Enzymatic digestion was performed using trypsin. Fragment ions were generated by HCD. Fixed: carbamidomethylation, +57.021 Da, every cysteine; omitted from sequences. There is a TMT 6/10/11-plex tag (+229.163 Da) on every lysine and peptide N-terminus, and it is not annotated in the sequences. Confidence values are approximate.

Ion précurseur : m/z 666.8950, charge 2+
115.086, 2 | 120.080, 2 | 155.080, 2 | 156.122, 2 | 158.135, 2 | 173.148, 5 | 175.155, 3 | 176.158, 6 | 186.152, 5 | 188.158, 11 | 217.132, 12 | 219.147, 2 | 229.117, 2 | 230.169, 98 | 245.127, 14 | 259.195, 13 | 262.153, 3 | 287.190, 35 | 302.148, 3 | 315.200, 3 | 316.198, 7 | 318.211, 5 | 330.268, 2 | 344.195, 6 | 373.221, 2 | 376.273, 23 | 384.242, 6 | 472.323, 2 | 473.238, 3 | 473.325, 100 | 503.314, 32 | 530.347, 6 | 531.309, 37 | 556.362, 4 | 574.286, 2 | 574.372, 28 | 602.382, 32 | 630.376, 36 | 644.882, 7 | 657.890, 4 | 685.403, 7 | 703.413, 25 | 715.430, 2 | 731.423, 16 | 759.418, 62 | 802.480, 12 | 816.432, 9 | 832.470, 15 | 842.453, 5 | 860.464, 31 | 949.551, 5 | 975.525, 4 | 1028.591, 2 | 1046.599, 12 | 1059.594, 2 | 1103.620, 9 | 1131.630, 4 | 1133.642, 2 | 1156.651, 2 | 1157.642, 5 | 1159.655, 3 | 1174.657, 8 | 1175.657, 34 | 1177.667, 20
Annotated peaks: 376.273 (y1); 473.325 (y2); 574.372 (y3); 703.413 (y4); 802.480 (y5); 949.551 (y6); 1046.599 (y7); 287.190 (b1); 384.242 (b2); 531.309 (b3); 630.376 (b4); 759.418 (b5); 860.464 (b6); 556.362 (y3-H2O); 685.403 (y4-H2O); 1028.591 (y7-H2O); 842.453 (b6-H2O); 259.195 (a1); 503.314 (a3); 602.382 (a4); 731.423 (a5); 832.470 (a6); 657.890 (precursor-H2O 2+); 217.132 (int(PF-CO)); 229.117 (int(VE)); 245.127 (int(PF)); 344.195 (int(PFV)); 473.238 (int(PFVE)); 574.286 (int(PFVET)); 120.080 (imm F); 230.169 (tag ion)
Top hit: GPFVETPK (99%)
Mods: only the fixed ones | Bonds covered: 7 of 7 | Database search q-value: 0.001 | Precursor neutral mass: 1331.775 Da | Residues whose order the peaks leave open: none